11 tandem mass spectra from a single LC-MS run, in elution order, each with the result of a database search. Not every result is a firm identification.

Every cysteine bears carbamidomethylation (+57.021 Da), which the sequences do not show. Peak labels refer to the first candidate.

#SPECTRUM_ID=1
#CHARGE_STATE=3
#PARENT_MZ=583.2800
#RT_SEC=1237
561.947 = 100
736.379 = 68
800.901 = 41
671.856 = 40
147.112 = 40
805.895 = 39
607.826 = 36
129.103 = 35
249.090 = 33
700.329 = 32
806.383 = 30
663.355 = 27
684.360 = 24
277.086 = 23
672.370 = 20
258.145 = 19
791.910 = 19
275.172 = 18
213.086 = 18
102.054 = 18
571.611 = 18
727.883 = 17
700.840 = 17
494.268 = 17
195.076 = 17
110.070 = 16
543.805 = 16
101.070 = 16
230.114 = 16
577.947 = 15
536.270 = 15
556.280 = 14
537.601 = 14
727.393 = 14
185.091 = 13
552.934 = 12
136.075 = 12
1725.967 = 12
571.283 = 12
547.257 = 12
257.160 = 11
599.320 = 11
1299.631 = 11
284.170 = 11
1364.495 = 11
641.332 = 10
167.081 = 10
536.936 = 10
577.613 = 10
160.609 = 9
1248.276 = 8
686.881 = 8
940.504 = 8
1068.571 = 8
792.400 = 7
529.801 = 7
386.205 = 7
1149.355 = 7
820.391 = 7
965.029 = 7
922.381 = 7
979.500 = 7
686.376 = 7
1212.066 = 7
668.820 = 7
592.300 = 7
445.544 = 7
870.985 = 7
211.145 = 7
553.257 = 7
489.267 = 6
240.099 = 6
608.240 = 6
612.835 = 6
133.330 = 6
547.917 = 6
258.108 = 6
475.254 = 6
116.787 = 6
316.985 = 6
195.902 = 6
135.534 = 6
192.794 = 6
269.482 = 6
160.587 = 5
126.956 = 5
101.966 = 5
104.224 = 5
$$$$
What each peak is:
- y1, 147.112
- y2, 275.172
- y4, 475.254
- y8 2+, 494.268
- y9 2+, 543.805
- y10 2+, 607.826
- y11 2+, 671.856
- y12 2+, 736.379
- y13 2+, 800.901
- b2, 277.086
- y1-H2O, 129.103
- y2-H2O, 257.160
- y2-NH3, 258.145
- y3-H2O, 386.205
- y6-H2O, 700.329
- y9-H2O, 1068.571
- y10-NH3 2+, 599.320
- y11-NH3 2+, 663.355
- y13-H2O 2+, 791.910
- y13-NH3 2+, 792.400
- b2-CH4SO, 213.086
- a2, 249.090
- prec-CH4SO 3+, 561.947
- prec-NH3 3+, 577.613
- imm(Q), 101.070
- imm(E), 102.054
- prec-NH3 3+ isotope, 577.947
Shortlist:
  M[Oxidation]EEQQVRLNEAEQK 0.99
Mods: oxidation on M1
Mass error: -1.4 ppm
Explained intensity: 52%
Species: Homo sapiens

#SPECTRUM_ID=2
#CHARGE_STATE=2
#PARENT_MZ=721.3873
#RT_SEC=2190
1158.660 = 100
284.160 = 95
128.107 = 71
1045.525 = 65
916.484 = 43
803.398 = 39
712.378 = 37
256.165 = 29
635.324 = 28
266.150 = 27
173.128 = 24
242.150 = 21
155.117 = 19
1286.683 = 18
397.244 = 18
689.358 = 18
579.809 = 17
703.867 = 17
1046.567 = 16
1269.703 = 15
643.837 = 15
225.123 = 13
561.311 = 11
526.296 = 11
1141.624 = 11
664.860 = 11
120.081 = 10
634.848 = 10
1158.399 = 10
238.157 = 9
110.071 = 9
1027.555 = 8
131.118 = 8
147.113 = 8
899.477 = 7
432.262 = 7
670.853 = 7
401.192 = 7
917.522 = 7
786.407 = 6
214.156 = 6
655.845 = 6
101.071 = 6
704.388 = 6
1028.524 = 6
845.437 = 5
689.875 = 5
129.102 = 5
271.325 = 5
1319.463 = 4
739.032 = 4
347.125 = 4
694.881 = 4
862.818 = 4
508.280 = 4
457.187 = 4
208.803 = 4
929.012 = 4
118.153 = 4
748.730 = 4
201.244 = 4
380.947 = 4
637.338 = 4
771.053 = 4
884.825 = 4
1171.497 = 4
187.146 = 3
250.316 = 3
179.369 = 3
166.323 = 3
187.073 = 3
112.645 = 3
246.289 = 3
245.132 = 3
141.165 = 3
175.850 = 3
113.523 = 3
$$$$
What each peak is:
- y1, 147.113
- y5, 689.358
- y6, 803.398
- y7, 916.484
- y8, 1045.525
- y9 2+, 579.809
- y10 2+, 643.837
- b2, 284.160
- b3, 397.244
- y1-H2O, 129.102
- y10-NH3 2+, 635.324
- b2-H2O, 266.150
- b4-H2O, 508.280
- a1, 128.107
- a2, 256.165
- prec-H2O 2+, 712.378
- int(QL-CO), 214.156
- int(QL), 242.150
- imm(Q), 101.071
Shortlist:
  [Acetyl]-LQLELNQEREK 0.99
Mods: acetylation on the N-terminus
Mass error: +1.9 ppm
Explained intensity: 52%
Species: Homo sapiens

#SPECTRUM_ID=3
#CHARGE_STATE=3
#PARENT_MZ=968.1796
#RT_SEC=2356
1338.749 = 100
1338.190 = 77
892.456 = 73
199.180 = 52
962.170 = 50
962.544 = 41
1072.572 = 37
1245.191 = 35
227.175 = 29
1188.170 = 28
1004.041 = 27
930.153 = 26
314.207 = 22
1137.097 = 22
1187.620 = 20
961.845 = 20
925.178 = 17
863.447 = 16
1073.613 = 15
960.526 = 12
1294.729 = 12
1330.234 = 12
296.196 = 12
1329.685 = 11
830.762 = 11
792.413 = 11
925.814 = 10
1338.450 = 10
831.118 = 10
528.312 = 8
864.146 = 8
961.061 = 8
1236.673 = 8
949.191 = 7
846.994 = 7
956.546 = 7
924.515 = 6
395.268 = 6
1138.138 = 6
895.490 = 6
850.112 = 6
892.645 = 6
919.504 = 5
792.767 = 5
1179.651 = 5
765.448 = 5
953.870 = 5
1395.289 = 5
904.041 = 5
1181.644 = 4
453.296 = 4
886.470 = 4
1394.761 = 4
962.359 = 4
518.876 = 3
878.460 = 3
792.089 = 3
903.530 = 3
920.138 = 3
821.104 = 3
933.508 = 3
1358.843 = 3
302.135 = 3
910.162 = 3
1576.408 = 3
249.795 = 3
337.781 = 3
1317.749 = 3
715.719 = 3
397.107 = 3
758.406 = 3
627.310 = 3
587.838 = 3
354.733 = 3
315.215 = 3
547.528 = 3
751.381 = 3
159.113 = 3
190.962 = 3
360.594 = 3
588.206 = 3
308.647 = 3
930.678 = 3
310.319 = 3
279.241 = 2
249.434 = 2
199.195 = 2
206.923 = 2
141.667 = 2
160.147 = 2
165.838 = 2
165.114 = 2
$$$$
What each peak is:
- y7 2+, 453.296
- y10 2+, 587.838
- y16 2+, 960.526
- y17 2+, 1004.041
- y18 2+, 1072.572
- y19 2+, 1137.097
- y20 2+, 1187.620
- y22 3+, 863.447
- y23 2+, 1338.190
- y23 3+, 892.456
- y24 3+, 930.153
- b2, 227.175
- b3, 314.207
- b5, 528.312
- b7, 758.406
- y23-NH3 2+, 1329.685
- b3-H2O, 296.196
- b4-H2O, 395.268
- a2, 199.180
- prec-H2O 3+, 961.845
- prec-NH3 3+, 962.170
- int(SVD), 302.135
Shortlist:
  LISVDTEHSNIYLQNGPDRIGRLYK at M+1 0.90
Mods: none
Explained intensity: 50%
Species: Homo sapiens

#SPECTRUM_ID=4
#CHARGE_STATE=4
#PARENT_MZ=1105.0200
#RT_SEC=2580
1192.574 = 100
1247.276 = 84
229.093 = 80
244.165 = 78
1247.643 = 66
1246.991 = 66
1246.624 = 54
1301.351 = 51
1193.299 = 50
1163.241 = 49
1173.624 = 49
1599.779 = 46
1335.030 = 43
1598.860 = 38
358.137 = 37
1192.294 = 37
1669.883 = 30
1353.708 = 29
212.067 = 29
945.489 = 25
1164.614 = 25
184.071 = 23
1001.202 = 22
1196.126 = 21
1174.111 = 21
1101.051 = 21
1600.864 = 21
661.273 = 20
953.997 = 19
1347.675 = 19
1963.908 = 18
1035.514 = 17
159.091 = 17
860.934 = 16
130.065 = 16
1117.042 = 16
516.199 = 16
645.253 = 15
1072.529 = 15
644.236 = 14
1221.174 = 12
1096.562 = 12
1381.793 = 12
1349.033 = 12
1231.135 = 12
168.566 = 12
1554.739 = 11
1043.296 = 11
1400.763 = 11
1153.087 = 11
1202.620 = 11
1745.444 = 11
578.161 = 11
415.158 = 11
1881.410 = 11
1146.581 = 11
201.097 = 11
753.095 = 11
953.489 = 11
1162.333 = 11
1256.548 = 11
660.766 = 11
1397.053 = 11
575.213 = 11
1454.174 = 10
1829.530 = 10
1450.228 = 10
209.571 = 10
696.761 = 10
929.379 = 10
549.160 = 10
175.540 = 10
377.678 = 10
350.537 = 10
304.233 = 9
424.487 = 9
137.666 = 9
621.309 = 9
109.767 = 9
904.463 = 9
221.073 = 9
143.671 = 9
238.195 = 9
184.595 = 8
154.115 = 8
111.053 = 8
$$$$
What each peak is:
- y2, 244.165
- y16 2+, 953.489
- y31 3+, 1163.241
- y33 3+, 1246.624
- b2, 229.093
- b3, 358.137
- b4, 415.158
- b5, 516.199
- b8, 929.379
- y7-H2O, 904.463
- b2-NH3, 212.067
- a2, 201.097
- imm(W), 159.091
- y16 2+ isotope, 953.997
Shortlist:
  NNEGTYYSPNYNPQSRSVPPSASHVAPTETFTYEWTVPK at M+1 0.55

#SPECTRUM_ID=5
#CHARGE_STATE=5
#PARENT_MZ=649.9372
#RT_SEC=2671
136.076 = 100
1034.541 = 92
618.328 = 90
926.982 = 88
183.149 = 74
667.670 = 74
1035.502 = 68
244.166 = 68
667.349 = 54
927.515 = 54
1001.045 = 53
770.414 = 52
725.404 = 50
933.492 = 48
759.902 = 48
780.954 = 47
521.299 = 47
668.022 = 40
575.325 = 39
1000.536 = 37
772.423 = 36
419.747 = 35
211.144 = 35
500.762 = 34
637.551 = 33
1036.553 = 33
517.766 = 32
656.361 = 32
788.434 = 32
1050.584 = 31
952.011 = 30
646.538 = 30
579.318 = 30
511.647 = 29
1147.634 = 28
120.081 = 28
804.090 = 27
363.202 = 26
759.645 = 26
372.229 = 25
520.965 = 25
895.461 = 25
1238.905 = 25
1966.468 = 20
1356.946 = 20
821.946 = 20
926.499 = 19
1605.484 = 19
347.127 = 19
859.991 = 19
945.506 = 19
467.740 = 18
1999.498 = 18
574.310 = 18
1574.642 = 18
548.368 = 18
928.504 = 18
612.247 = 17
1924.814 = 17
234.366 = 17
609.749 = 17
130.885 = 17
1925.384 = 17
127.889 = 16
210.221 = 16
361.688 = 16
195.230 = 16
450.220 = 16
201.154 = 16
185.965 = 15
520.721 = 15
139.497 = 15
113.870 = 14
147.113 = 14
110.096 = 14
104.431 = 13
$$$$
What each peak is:
- y1, 147.113
- y2, 244.166
- y3, 372.229
- y5, 656.361
- y6, 770.414
- y8 2+, 517.766
- y9 2+, 574.310
- b2, 211.144
- b7, 725.404
- b7 2+, 363.202
- b8 2+, 419.747
- b14 2+, 780.954
- b14 3+, 520.965
- b15 3+, 575.325
- b16 2+, 926.982
- b16 3+, 618.328
- b17 2+, 1000.536
- b17 3+, 667.349
- b14-NH3 2+, 772.423
- a2, 183.149
- prec-NH3 5+, 646.538
- imm(F), 120.081
- imm(Y), 136.076
- b14 3+ isotope, 521.299
- b17 2+ isotope, 1001.045
Shortlist:
  PLGSRDVLPNNRQLYEM[Oxidation]VLTYNFHQPK 0.90
Mods: oxidation on M17
Mass error: +1.4 ppm
Explained intensity: 46%
Species: Homo sapiens

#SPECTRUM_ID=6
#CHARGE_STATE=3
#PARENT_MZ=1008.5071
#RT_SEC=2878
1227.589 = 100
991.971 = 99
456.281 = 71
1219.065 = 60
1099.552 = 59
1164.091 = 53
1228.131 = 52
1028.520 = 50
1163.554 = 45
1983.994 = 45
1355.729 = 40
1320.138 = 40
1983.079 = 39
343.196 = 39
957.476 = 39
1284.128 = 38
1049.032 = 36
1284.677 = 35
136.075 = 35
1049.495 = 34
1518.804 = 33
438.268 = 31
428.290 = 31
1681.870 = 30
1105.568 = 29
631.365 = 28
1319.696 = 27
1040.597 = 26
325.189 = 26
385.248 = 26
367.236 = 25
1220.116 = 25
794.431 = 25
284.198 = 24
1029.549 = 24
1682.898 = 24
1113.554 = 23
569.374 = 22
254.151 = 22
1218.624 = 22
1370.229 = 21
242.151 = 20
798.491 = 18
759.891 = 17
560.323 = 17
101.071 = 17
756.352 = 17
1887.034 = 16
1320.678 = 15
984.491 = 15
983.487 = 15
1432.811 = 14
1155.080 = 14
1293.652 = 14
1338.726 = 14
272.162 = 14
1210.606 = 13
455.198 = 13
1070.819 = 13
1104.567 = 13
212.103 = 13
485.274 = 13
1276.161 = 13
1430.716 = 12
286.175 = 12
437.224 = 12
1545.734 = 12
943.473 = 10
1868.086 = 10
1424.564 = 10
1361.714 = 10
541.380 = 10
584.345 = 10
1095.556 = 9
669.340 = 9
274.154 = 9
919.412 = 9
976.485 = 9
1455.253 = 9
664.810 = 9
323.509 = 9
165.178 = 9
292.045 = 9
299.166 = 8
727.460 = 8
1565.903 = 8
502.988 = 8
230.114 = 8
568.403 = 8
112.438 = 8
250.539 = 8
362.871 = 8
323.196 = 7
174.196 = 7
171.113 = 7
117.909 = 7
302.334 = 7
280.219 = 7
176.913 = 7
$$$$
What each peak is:
- y4, 560.323
- y5, 631.365
- y7, 957.476
- y8, 1028.520
- y9, 1099.552
- y10, 1227.589
- y16 2+, 991.971
- y19 2+, 1163.554
- y21 2+, 1284.128
- b2, 171.113
- b3, 284.198
- b4, 385.248
- b5, 456.281
- b6, 569.374
- y10-NH3, 1210.606
- y11-H2O 2+, 669.340
- y20-NH3 2+, 1219.065
- b4-H2O, 367.236
- b5-H2O, 438.268
- a5, 428.290
- int(GLT-H2O), 254.151
- int(GLT), 272.162
- int(LTA), 286.175
- int(YYQ), 455.198
- imm(Q), 101.071
- imm(Y), 136.075
Shortlist:
  LGLTAIQTQNPGFYYQQAAYYAQERK at M+1 0.90
Mods: none
Explained intensity: 41%
Species: Homo sapiens

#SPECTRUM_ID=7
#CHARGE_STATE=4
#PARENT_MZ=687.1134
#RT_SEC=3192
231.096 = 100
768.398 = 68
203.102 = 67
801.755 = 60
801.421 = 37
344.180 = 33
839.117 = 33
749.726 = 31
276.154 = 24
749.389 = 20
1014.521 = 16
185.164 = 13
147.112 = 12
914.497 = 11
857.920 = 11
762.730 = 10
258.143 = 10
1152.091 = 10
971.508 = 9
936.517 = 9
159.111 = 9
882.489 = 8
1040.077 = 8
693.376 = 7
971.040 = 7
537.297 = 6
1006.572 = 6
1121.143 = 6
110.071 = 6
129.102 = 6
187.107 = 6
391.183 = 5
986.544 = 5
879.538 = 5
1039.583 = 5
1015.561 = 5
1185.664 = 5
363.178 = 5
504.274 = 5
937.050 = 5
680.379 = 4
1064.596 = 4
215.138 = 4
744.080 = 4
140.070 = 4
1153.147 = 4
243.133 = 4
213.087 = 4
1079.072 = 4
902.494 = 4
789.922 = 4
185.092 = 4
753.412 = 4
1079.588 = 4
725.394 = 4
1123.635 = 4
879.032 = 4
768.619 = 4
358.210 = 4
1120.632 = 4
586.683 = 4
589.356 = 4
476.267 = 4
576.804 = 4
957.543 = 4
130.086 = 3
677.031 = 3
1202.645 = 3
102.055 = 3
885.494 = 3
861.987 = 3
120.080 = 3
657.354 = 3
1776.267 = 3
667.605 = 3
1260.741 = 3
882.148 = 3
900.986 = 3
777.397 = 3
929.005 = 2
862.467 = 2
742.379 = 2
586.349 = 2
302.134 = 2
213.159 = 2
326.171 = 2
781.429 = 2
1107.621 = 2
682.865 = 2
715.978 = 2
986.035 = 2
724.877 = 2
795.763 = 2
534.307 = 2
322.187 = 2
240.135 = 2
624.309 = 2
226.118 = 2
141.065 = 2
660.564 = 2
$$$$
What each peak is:
- y1, 147.112
- y2, 276.154
- y3, 391.183
- y11 2+, 724.877
- y13 2+, 857.920
- y18 3+, 749.389
- y19 2+, 1152.091
- y19 3+, 768.398
- y20 3+, 801.421
- y21 3+, 839.117
- b2, 231.096
- b3, 344.180
- y1-H2O, 129.102
- y1-NH3, 130.086
- y2-H2O, 258.143
- b2-H2O, 213.087
- b3-H2O, 326.171
- a2, 203.102
- prec-NH3 4+, 682.865
- int(LV-CO), 185.164
- int(LV), 213.159
- int(EL-CO), 215.138
- int(GPA), 226.118
- int(EL), 243.133
- int(AHL), 322.187
- int(GPAH), 363.178
- imm(E), 102.055
- imm(H), 110.071
- imm(F), 120.080
- y18 3+ isotope, 749.726
- y20 3+ isotope, 801.755
Shortlist:
  TELVGPAHLIHEFVEYRHILDEK 0.99
Mods: none
Mass error: -1.5 ppm
Explained intensity: 66%
Species: Homo sapiens

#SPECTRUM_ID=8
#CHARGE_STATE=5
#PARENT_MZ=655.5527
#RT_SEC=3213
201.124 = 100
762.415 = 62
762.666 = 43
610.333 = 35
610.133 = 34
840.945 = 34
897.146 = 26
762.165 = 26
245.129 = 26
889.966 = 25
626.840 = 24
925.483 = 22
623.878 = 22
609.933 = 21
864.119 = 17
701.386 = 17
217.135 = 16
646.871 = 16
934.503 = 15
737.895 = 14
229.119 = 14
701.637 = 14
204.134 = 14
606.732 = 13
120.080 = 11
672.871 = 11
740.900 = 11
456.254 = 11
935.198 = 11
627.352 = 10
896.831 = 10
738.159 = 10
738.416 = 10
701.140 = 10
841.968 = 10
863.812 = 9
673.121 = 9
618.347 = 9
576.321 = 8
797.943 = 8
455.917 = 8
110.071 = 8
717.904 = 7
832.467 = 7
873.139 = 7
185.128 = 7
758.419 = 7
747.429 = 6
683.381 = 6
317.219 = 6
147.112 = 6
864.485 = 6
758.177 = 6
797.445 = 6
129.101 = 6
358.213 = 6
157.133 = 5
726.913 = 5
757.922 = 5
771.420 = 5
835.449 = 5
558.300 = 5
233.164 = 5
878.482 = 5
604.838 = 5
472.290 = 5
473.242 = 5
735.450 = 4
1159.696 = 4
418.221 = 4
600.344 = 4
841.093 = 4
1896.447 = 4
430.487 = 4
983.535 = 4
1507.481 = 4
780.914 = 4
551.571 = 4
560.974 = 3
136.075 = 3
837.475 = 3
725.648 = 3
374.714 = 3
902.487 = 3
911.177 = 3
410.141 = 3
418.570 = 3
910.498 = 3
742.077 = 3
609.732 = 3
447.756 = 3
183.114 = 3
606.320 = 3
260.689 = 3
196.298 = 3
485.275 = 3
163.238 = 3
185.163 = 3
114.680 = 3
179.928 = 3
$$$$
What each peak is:
- y1, 147.112
- y2, 204.134
- y3, 317.219
- y7, 735.450
- y10 2+, 558.300
- y11 3+, 418.221
- y12 2+, 683.381
- y12 3+, 455.917
- y25 3+, 934.503
- y26 3+, 983.535
- y27 5+, 609.933
- b2, 229.119
- b4, 473.242
- b13 2+, 740.900
- b14 2+, 797.445
- b15 2+, 840.945
- b15 3+, 560.974
- y1-H2O, 129.101
- a2, 201.124
- int(LPF), 358.213
- imm(H), 110.071
- imm(F), 120.080
- y12 3+ isotope, 456.254
- y27 5+ isotope, 610.133
- y27 5+ 2nd isotope, 610.333
- b14 2+ isotope, 797.943
Shortlist:
  DLPFIVSHRLSNTLSLDIHENHSFALLGK 0.90
Mods: none
Mass error: -1.1 ppm
Explained intensity: 35%
Species: Homo sapiens

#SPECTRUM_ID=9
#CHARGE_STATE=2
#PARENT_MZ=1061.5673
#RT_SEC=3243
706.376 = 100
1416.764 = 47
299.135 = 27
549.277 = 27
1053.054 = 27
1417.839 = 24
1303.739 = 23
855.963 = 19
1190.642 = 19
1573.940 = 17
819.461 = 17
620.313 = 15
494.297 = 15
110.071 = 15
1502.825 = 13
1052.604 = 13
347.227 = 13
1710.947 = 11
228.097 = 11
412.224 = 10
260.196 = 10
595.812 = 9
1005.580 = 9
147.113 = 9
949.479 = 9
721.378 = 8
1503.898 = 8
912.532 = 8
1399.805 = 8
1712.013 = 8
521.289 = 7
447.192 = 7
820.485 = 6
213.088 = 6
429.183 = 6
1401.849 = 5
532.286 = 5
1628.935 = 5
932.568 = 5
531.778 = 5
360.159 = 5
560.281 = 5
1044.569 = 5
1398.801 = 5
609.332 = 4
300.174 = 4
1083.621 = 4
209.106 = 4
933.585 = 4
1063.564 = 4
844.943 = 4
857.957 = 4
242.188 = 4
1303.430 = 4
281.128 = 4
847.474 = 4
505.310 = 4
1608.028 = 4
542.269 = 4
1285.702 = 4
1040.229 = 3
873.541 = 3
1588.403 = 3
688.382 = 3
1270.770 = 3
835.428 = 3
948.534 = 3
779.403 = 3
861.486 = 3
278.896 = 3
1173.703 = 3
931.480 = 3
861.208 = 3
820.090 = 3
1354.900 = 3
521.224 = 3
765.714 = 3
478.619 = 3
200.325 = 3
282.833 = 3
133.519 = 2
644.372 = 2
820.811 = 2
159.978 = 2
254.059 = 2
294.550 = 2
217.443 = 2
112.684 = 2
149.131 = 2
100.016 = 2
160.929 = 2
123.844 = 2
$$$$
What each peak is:
- y1, 147.113
- y2, 260.196
- y3, 347.227
- y4, 494.297
- y5, 609.332
- y6, 706.376
- y7, 819.461
- y10, 1173.703
- y11 2+, 644.372
- y13, 1502.825
- y15, 1710.947
- y15 2+, 855.963
- b2, 228.097
- b3, 299.135
- b4, 412.224
- b5, 549.277
- b6, 620.313
- b10 2+, 531.778
- b13, 1416.764
- y2-H2O, 242.188
- b3-H2O, 281.128
- prec-NH3 2+, 1053.054
- int(HA), 209.106
- int(PD), 213.088
- int(PDF), 360.159
- imm(H), 110.071
Shortlist:
  [Acetyl]-ANALHATNNLQIIPDFSLK 0.99
Mods: acetylation on the N-terminus
Mass error: -0.9 ppm
Explained intensity: 55%
Species: Homo sapiens

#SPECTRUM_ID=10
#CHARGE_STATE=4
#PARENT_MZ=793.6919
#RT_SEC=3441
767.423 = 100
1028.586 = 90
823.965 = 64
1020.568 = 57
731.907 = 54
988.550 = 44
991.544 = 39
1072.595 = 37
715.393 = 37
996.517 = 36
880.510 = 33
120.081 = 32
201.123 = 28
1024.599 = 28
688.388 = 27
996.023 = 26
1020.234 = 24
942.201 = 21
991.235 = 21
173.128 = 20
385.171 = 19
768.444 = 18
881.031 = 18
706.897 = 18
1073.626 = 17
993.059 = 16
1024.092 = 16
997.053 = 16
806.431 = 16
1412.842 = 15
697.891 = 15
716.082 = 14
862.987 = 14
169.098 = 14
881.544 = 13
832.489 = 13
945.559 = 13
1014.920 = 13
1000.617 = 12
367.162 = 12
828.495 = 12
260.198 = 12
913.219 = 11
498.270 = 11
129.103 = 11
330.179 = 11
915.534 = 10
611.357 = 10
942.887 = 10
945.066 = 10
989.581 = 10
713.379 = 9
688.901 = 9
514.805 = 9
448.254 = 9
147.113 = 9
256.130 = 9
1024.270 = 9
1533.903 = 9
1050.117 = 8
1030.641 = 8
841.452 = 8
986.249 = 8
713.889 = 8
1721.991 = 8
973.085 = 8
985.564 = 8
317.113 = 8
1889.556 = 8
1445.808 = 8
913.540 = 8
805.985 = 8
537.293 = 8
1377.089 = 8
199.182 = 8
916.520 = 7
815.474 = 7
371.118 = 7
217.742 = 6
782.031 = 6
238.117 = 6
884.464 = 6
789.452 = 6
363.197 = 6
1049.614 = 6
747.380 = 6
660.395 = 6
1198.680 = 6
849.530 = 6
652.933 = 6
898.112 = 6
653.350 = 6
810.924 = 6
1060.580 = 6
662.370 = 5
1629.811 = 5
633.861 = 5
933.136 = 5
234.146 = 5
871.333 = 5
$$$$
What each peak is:
- y1, 147.113
- y2, 260.198
- y12 2+, 688.388
- y13 2+, 731.907
- y14 2+, 767.423
- y15 2+, 823.965
- y16 2+, 880.510
- y18 2+, 988.550
- y20 2+, 1072.595
- y20 3+, 715.393
- y27 3+, 942.201
- y27 4+, 706.897
- y28 3+, 991.235
- y29 3+, 1020.234
- b2, 201.123
- b10, 1028.586
- b10 2+, 514.805
- y1-H2O, 129.103
- b3-H2O, 330.179
- b21-H2O 2+, 1024.599
- a2, 173.128
- prec-NH3 4+, 789.452
- int(AP), 169.098
- int(PAS-H2O), 238.117
- int(PAS), 256.130
- int(PASE), 385.171
- imm(F), 120.081
- y29 3+ isotope, 1020.568
Shortlist:
  LSFSGLRAPVPASELLASGVLSRAQFEQLK 0.90
Mods: none
Mass error: -2.1 ppm
Explained intensity: 53%
Species: Homo sapiens

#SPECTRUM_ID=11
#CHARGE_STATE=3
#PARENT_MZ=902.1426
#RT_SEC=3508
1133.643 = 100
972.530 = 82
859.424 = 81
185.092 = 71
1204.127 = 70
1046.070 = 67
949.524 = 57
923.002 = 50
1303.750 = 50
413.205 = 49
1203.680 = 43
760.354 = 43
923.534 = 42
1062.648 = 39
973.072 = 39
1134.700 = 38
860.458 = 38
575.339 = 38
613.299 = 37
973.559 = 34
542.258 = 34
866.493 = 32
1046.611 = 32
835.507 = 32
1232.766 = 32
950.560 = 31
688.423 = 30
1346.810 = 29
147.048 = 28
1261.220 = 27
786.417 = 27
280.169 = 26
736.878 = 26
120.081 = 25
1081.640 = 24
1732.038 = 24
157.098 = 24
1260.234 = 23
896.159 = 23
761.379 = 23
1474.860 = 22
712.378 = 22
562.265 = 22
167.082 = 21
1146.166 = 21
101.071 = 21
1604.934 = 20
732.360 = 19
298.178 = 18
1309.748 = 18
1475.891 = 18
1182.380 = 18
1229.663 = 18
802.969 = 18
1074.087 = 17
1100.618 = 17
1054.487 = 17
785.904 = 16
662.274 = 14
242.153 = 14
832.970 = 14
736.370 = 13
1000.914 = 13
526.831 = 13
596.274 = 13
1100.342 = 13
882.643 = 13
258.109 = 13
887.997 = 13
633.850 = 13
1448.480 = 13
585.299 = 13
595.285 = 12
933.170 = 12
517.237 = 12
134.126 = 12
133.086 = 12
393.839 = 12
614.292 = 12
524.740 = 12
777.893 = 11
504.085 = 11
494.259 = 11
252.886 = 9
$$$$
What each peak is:
- y7, 688.423
- y9, 949.524
- y11, 1133.643
- y17 2+, 923.002
- y18 2+, 972.530
- y19 2+, 1046.070
- b2, 185.092
- b3, 298.178
- b4, 413.205
- b7, 760.354
- b8, 859.424
- b2-H2O, 167.082
- b3-H2O, 280.169
- a2, 157.098
- a7, 732.360
- imm(Q), 101.071
- imm(F), 120.081
Shortlist:
  PSLDEAFVIQEQNVALNFIGSRGAK at M+1 0.90
Mods: none
Explained intensity: 34%
Species: Homo sapiens

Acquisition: Sample species: Homo sapiens. Digested with trypsin. Ions fragmented via HCD.